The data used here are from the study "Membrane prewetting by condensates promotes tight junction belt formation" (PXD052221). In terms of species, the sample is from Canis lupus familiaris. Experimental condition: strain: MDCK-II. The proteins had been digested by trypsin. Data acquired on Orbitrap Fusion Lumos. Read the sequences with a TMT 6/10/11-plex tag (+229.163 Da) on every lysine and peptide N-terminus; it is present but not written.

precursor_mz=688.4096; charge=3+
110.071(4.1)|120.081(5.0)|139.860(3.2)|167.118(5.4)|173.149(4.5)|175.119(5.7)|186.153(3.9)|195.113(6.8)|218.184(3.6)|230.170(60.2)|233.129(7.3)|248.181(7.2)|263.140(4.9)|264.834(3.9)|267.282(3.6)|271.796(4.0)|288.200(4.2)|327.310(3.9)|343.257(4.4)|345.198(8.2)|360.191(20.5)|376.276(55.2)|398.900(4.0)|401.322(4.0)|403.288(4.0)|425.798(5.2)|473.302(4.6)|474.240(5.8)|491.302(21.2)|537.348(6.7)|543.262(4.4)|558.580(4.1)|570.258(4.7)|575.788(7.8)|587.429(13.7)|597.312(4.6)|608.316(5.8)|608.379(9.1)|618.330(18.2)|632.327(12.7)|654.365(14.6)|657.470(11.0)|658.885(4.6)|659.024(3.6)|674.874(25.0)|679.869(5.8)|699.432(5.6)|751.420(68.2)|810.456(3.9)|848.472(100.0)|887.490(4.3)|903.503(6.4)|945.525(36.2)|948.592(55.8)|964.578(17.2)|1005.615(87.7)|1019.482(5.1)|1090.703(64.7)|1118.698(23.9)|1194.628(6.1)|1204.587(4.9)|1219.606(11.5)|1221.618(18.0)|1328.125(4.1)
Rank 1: KVFDGIPPPYDK
Confidence in the match: firm, 99%
PTMs: only the fixed ones | Formula: C90[13C]12H158N17[15N]3O24 | Monoisotopic mass: 2062.2071 Da | Precursor mass error: -0.1 ppm | Intensity explained: 66% | Bonds covered: 9 of 11 | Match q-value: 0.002 | Taxon: Canis lupus | Observed mass: 2062.207 Da
Interpreted peaks: imm. F = 120.081; internal PP-CO = 167.118; internal PP = 195.113; cleaved tag = 230.170; y1 = 376.276; y2 = 491.302; internal PPPYD = 570.258; b1 = 587.429; b7(2+) = 608.379; y3 = 654.365; y4 = 751.420; y5 = 848.472; y6 = 945.525; b4 = 948.592; b5 = 1005.615; a6 = 1090.703; b6 = 1118.698